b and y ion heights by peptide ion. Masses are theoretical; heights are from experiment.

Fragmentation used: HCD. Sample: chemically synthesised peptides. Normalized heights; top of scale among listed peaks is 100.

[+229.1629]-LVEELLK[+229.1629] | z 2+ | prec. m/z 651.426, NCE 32
343.25 (rel. 100) (b1) | 376.28 (rel. 61) (y1)
442.32 (rel. 51) (b2) | 489.36 (rel. 39) (y2)
571.37 (rel. 36) (b3) | 602.44 (rel. 39) (y3)
700.41 (rel. 36) (b4) | 731.49 (rel. 35) (y4)
813.49 (rel. 37) (b5) | 860.53 (rel. 49) (y5)
926.58 (rel. 26) (b6) | 959.60 (rel. 72) (y6)

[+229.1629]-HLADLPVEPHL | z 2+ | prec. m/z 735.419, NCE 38
132.10 (rel. 3) (y1) | 269.16 (rel. 57) (y2)
366.21 (rel. 57) (y3) | 367.23 (rel. 46) (b1)
390.23 (rel. 18) (b5(2+)) | 438.76 (rel. 24) (b6(2+))
480.31 (rel. 21) (b2) | 488.29 (rel. 5) (b7(2+))
495.26 (rel. 4) (y4) | 551.35 (rel. 16) (b3)
666.38 (rel. 100) (b4) | 669.87 (rel. 8) (b10(2+))
691.38 (rel. 4) (y6) | 779.46 (rel. 66) (b5)
876.51 (rel. 9) (b6) | 975.58 (rel. 13) (b7)
1104.63 (rel. 19) (b8)

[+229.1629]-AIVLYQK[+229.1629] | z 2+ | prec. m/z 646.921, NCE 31
301.21 (rel. 81) (b1) | 376.28 (rel. 50) (y1)
414.29 (rel. 99) (b2) | 504.33 (rel. 54) (y2)
513.36 (rel. 100) (b3) | 626.44 (rel. 92) (b4)
667.40 (rel. 99) (y3) | 780.48 (rel. 100) (y4)
789.51 (rel. 41) (b5) | 879.55 (rel. 95) (y5)
917.57 (rel. 29) (b6) | 992.63 (rel. 63) (y6)

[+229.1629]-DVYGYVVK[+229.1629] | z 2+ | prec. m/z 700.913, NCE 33
345.20 (rel. 90) (b1) | 376.28 (rel. 100) (y1)
444.27 (rel. 87) (b2) | 475.34 (rel. 55) (y2)
574.41 (rel. 37) (y3) | 607.33 (rel. 45) (b3)
664.35 (rel. 34) (b4) | 737.48 (rel. 21) (y4)
794.50 (rel. 55) (y5) | 827.41 (rel. 50) (b5)
926.48 (rel. 47) (b6) | 957.56 (rel. 57) (y6)
1025.55 (rel. 30) (b7) | 1056.63 (rel. 20) (y7)

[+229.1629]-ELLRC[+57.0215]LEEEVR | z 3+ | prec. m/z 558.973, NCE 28
175.12 (rel. 17) (y1) | 274.19 (rel. 99) (y2)
359.21 (rel. 3) (b1) | 371.24 (rel. 11) (b4(2+))
403.23 (rel. 5) (y3) | 451.26 (rel. 4) (b5(2+))
467.72 (rel. 1) (y7(2+)) | 472.30 (rel. 4) (b2)
507.80 (rel. 2) (b6(2+)) | 532.27 (rel. 7) (y4)
572.32 (rel. 13) (b7(2+)) | 585.38 (rel. 3) (b3)
636.84 (rel. 14) (b8(2+)) | 658.85 (rel. 3) (y10(2+))
661.32 (rel. 4) (y5) | 701.37 (rel. 100) (b9(2+))
750.90 (rel. 10) (b10(2+)) | 774.40 (rel. 2) (y6)

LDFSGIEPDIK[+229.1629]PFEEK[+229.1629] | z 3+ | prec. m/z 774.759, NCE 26
229.12 (rel. 6) (b2) | 376.19 (rel. 4) (b3)
376.28 (rel. 4) (y1) | 439.74 (rel. 3) (y5(2+))
463.22 (rel. 3) (b4) | 505.32 (rel. 3) (y2)
520.24 (rel. 8) (b5) | 618.37 (rel. 9) (y6(2+))
633.32 (rel. 7) (b6) | 674.92 (rel. 11) (y7(2+))
722.90 (rel. 4) (b11(2+)) | 732.43 (rel. 4) (y8(2+))
762.37 (rel. 8) (b7) | 780.96 (rel. 100) (y9(2+))
845.48 (rel. 54) (y10(2+)) | 878.48 (rel. 17) (y5)
902.02 (rel. 11) (y11(2+)) | 930.53 (rel. 25) (y12(2+))
974.05 (rel. 19) (y13(2+)) | 1047.58 (rel. 5) (y14(2+))
1105.09 (rel. 3) (y15(2+))

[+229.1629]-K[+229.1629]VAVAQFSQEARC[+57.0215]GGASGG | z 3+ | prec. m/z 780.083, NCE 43
133.06 (rel. 7) (y2) | 220.09 (rel. 7) (y3)
294.22 (rel. 24) (b1(2+)) | 343.75 (rel. 39) (b2(2+))
379.27 (rel. 100) (b3(2+)) | 428.80 (rel. 56) (b4(2+))
464.32 (rel. 39) (b5(2+)) | 528.35 (rel. 34) (b6(2+))
565.20 (rel. 2) (y7) | 587.43 (rel. 18) (b1)
601.89 (rel. 8) (b7(2+)) | 645.40 (rel. 6) (b8(2+))
686.50 (rel. 11) (b2) | 709.43 (rel. 2) (b9(2+))
721.30 (rel. 5) (y8) | 757.53 (rel. 18) (b3)
773.95 (rel. 3) (b10(2+)) | 792.34 (rel. 19) (y9)
809.47 (rel. 1) (b11(2+)) | 856.60 (rel. 11) (b4)
921.38 (rel. 6) (y10) | 927.64 (rel. 8) (b5)
1049.44 (rel. 5) (y11) | 1055.70 (rel. 4) (b6)
1136.47 (rel. 13) (y12) | 1283.54 (rel. 10) (y13)
1411.60 (rel. 3) (y14) | 1482.64 (rel. 4) (y15)
1652.74 (rel. 1) (y17)

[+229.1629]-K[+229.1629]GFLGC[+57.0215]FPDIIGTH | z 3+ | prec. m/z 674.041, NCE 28
156.08 (rel. 100) (y1) | 257.12 (rel. 20) (y2)
294.22 (rel. 2) (b1(2+)) | 314.15 (rel. 45) (y3)
376.70 (rel. 2) (y7(2+)) | 396.26 (rel. 7) (b3(2+))
427.23 (rel. 14) (y4) | 452.80 (rel. 11) (b4(2+))
481.32 (rel. 4) (b5(2+)) | 540.31 (rel. 16) (y5)
561.33 (rel. 14) (b6(2+)) | 587.43 (rel. 1) (b1)
634.86 (rel. 32) (b7(2+)) | 655.34 (rel. 2) (y6)
683.39 (rel. 1) (b8(2+)) | 740.90 (rel. 96) (b9(2+))
752.39 (rel. 7) (y7) | 797.45 (rel. 44) (b10(2+))
853.99 (rel. 22) (b11(2+)) | 882.50 (rel. 18) (b12(2+))
899.46 (rel. 1) (y8) | 933.02 (rel. 20) (b13(2+))
1116.51 (rel. 1) (y10) | 1121.65 (rel. 1) (b6)
1268.72 (rel. 3) (b7)

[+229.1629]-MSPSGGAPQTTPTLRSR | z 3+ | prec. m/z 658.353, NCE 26
175.12 (rel. 19) (y1) | 209.63 (rel. 1) (y3(2+))
262.15 (rel. 9) (y2) | 361.21 (rel. 27) (b1)
365.22 (rel. 16) (y6(2+)) | 415.75 (rel. 8) (y7(2+))
418.25 (rel. 2) (y3) | 448.24 (rel. 36) (b2)
466.27 (rel. 5) (y8(2+)) | 578.83 (rel. 39) (y10(2+))
632.33 (rel. 5) (b4) | 642.85 (rel. 3) (y12(2+))
671.37 (rel. 3) (y13(2+)) | 689.35 (rel. 8) (b5)
714.88 (rel. 4) (y14(2+)) | 729.44 (rel. 35) (y6)
746.37 (rel. 68) (b6) | 763.41 (rel. 19) (y15(2+))
806.92 (rel. 18) (y16(2+)) | 817.41 (rel. 100) (b7)
830.48 (rel. 10) (y7) | 899.97 (rel. 10) (b16(2+))
931.53 (rel. 13) (y8) | 1059.59 (rel. 3) (y9)
1156.64 (rel. 6) (y10) | 1244.61 (rel. 2) (b11)